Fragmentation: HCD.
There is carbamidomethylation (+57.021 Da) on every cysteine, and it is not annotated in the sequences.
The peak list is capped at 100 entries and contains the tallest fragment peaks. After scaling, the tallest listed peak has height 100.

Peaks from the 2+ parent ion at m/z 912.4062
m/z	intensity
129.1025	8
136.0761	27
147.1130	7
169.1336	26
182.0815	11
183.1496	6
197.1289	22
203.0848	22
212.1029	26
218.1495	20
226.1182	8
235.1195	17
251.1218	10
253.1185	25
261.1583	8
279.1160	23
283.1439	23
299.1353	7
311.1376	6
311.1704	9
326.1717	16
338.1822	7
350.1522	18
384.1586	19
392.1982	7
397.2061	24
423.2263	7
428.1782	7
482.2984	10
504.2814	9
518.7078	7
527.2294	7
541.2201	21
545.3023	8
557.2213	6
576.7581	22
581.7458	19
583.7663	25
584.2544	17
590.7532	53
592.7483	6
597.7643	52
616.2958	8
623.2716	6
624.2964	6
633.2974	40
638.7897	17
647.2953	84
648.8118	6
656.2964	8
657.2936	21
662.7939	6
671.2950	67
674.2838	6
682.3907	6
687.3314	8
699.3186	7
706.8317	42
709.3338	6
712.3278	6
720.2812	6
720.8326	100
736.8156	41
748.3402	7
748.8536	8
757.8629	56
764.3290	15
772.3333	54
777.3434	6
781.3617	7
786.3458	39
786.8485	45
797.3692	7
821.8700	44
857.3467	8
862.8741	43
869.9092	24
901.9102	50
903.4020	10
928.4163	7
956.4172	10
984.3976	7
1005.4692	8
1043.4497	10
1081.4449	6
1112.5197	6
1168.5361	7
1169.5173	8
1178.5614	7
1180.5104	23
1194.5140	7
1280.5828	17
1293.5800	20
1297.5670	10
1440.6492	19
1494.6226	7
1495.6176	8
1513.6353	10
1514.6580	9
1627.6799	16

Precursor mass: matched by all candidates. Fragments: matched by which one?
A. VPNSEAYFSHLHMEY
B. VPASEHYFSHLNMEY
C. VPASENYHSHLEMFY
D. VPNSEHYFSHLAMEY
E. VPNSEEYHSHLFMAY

It is E, VPNSEEYHSHLFMAY. The counts of b and y ions that match are 8 for A, 5 for B, 6 for C, 9 for D and 23 for E.

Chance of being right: 99%
Fragment annotation: b12(2+) 720.8326 | b11(2+) 647.2953 | b10(2+) 590.7532 | b13(2+) isotope 786.8485 | b14(2+) 821.8700 | y14(2+) 862.8741 | b13(2+) 786.3458 | imm Y 136.0761 | a2 169.1336 | y2 253.1185 | b10 1180.5104 | b2 197.1289 | b11 1293.5800 | b10-H2O(2+) 581.7458 | y3 384.1586 | b12 1440.6492 | internal FMA 350.1522 | b11-NH3(2+) 638.7897 | y13 1627.6799 | y1 182.0815 | y12 1513.6353 | y10 1297.5670 | b8 956.4172 | b9 1043.4497 | precursor-H2O(2+) 903.4020 | b3 311.1704 | b6 656.2964 | y12-H2O 1495.6176 | y8 1005.4692 | y6 781.3617 | internal PNS 299.1353 | internal PNSE 428.1782 | a8 928.4163 | internal SHL 338.1822 | internal LFM 392.1982 | y9 1168.5361 | internal PNSEE 557.2213 | b12-NH3(2+) 712.3278 | internal PNSEEY 720.2812 | b13-H2O(2+) 777.3434